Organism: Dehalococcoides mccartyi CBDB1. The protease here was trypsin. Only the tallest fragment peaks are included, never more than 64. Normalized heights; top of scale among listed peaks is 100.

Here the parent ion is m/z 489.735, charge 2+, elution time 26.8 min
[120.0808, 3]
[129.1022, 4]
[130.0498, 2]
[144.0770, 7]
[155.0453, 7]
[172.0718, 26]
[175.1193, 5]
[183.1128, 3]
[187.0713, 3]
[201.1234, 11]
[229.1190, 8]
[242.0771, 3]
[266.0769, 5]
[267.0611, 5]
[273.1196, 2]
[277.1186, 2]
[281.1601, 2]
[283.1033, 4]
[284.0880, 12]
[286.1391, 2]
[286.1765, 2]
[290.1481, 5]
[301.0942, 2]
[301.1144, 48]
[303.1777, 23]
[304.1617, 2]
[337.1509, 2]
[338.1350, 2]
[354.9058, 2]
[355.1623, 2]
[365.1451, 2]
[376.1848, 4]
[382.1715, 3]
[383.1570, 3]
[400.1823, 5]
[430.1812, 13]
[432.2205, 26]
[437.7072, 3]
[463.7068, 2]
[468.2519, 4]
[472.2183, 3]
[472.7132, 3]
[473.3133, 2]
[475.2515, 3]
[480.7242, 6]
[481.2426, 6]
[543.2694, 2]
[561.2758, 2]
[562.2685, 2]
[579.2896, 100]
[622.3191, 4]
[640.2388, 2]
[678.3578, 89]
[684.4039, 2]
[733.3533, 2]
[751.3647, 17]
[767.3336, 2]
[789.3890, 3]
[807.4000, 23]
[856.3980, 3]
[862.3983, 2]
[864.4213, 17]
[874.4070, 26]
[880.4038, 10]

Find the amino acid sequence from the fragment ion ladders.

With a charge of 2+, the precursor at m/z 489.735 amounts to 977.455 Da as a neutral molecule.

y series read C-terminus first; origin at water plus a proton (19.018):
y1 175.1193: +156.1015 = R
y 303.1777: +128.0584 = a gap that may be Q, or A + G (this step gives no order)
y 432.2205: +129.0428 = E
y 579.2896: +147.0691 = F
y 678.3578: +99.0682 = V
y 807.4000: +129.0422 = E
y 864.4213: +57.0213 = G
Between the last y ion and the whole peptide (MH+): 114.04 = N

The b ions, taken from the N-terminus, build up from a proton (1.007):
b2 172.0718: +171.0645 = a gap that may be G + N (this step gives no order)
b3 301.1144: +129.0426 = E
b4 400.1823: +99.0679 = V

Sequence with mass gaps: NGEVFE<128.0584>R.

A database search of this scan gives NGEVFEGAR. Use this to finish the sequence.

The gap of 128.0584 is GA, calculated 128.059.
Its calculated mass is 977.457 Da, and the precursor gives 977.455.

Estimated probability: 0.99
Assignments:
- y5, 579.2896
- y6, 678.3578
- b3, 301.1144
- y4, 432.2205
- b2, 172.0718
- y3, 303.1777
- y7, 807.4000
- y8, 864.4213
- b3-NH3, 284.0880
- int. EV-CO, 201.1234
- int. EV, 229.1190
- a2, 144.0770
- b2-NH3, 155.0453
- b4, 400.1823
- y1, 175.1193
- y5^2+, 290.1481
- int. EVF, 376.1848
- b3-H2O, 283.1033
- int. GE, 187.0713
- y7-H2O, 789.3890
- b4-NH3, 383.1570
- b4-H2O, 382.1715
- imm. F, 120.0808
- int. GEV, 286.1391
- int. FE, 277.1186
- a3, 273.1196
- y5-H2O, 561.2758